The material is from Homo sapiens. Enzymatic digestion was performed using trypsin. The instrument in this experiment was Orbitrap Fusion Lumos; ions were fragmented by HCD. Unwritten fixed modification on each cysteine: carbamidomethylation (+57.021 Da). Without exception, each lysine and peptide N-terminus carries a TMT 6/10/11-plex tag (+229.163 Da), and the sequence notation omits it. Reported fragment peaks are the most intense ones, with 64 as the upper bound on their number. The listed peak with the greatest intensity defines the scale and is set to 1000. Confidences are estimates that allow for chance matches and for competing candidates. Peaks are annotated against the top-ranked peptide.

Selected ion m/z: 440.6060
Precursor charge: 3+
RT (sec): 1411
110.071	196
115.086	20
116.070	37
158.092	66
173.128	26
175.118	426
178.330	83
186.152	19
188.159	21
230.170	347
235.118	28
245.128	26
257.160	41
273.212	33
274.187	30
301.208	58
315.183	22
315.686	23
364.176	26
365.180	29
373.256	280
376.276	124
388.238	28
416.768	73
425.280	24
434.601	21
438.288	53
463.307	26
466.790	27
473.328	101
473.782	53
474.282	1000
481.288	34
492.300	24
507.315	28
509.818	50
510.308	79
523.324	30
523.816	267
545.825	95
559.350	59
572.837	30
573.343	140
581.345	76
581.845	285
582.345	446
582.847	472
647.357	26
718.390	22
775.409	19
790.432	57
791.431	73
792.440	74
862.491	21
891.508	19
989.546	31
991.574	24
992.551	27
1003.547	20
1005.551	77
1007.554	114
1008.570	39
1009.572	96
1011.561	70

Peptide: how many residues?
Residue count: 8.

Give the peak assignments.
158.092 y1-NH3
175.118 y1
230.170 intact tag
257.160 y2-NH3
273.212 a1
274.187 y2
301.208 b1
373.256 y3
388.238 b2
416.768 b4(2+)
434.601 precursor-H2O(3+)
466.790 y6(2+)
474.282 b5(2+)
510.308 y7(2+)
523.816 b6(2+)
647.357 internal-SSKD

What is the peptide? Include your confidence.
ASSKDVVR (99%)

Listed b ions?
b1, b2, b4, b5 and b6.

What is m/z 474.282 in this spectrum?
That's b5(2+) at m/z 474.282, in other words the first 5 residues (ASSKD), charge 2+.

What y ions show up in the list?
y1, y2, y3, y6 and y7.